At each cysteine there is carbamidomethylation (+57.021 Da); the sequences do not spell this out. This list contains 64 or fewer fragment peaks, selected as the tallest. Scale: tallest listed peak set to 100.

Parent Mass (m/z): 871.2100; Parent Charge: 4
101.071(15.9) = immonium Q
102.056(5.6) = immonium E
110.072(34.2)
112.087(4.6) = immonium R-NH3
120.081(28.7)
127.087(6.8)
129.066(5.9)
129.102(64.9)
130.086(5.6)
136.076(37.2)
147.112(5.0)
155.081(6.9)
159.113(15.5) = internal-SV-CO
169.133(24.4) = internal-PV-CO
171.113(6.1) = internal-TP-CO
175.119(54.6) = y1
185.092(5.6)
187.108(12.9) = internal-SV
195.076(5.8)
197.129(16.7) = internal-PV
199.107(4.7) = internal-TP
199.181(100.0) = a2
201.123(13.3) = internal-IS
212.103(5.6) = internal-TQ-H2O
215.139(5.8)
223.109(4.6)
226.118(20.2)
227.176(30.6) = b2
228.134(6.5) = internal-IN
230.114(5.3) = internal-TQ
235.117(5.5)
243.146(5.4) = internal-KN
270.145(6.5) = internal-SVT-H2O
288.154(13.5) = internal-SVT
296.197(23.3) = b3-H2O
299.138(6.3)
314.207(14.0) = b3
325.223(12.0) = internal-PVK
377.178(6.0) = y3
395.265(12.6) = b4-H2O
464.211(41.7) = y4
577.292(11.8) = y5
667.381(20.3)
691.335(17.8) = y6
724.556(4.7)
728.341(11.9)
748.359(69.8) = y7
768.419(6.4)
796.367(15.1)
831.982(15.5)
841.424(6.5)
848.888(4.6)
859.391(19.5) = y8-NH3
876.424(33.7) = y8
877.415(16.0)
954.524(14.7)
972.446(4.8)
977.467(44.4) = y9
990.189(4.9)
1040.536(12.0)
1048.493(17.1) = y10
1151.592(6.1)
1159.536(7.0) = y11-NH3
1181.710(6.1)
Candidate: IISVTPVKN[+0.9840]IDPVKNKEINSDQATQGNISSDR
Confidence: 0.25
Not ruled out: IISVTPVKNIDPVKNKEIN[+0.9840]SDQATQGNISSDR, probability 0.25; IISVTPVKNIDPVKN[+0.9840]KEINSDQATQGNISSDR, probability 0.25; IISVTPVKNIDPVKNKEINSDQ[+0.9840]ATQGNISSDR, probability 0.10; none of these, probability 0.15
The doubt is over which residue is modified.
Protein's organism: Homo sapiens | Observed mass: 3480.811 Da

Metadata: The sample was sourced from Homo sapiens. Recorded for this sample: material: peripheral blood mononuclear cells; treatment: untreated control; extract: nuclear proteins; method: Q Exactive LC-MS/MS. Proteins were digested with trypsin. The peptide ions were fragmented by HCD.